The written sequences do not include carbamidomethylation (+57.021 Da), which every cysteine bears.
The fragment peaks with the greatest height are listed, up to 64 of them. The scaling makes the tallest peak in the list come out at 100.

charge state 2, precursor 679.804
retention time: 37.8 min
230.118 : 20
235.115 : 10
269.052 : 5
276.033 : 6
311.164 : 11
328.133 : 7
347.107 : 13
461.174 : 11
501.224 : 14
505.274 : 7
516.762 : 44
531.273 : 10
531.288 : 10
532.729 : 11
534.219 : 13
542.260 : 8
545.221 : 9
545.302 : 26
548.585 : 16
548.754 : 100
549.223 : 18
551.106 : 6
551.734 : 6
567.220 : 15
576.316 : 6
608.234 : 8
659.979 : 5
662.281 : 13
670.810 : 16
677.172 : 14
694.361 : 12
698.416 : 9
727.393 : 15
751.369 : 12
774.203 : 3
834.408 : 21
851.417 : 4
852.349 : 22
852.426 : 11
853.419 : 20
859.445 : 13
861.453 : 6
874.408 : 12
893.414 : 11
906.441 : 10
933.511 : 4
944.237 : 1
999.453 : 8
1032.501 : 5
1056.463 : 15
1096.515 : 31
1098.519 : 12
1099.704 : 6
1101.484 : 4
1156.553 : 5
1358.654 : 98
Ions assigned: 531.288: y4; 694.361: y5 +Y; 751.369: y6 +G; 852.426: y7 +T; 999.453: y8 +M[Oxidation]; 1096.515: y9 +P; 548.754: y9^2+; 608.234: b5; 834.408: y7-H2O; 516.762: y9-CH4SO^2+; 670.810: parent-H2O^2+
Top candidate: DFPM[Oxidation]TGYQEVR (0.99)
Chemical formula: C59H87N15O20S
Theoretical neutral mass: 1357.5973 Da
Matched intensity: 33%
Backbone bonds with an ion: 6 of 10
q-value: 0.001
Order not fixed by the main ion series: D1-F2, Q8-R11

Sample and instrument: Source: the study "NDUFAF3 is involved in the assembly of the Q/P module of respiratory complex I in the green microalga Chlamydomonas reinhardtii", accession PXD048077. The sample derives from Chlamydomonas reinhardtii. The study asks how mitochondrial complex I, including the ferredoxin bridge and carbonic anhydrase domain, is assembled in Chlamydomonas reinhardtii, focusing on the assembly factor NDUFAF3. Mitochondria from a strain with C-terminally 3xFLAG-tagged NDUFAF3 were used for anti-FLAG immunoprecipitations, compared with wild-type mitochondria. Protein G immunoprecipitations with or without TYKY antibodies were also run, and interacting proteins were identified by mass spectrometry. Sample details: material: purified mitochondria; extract: immunoprecipitation eluate. Digestion: trypsin. The instrument in this experiment was Q Exactive.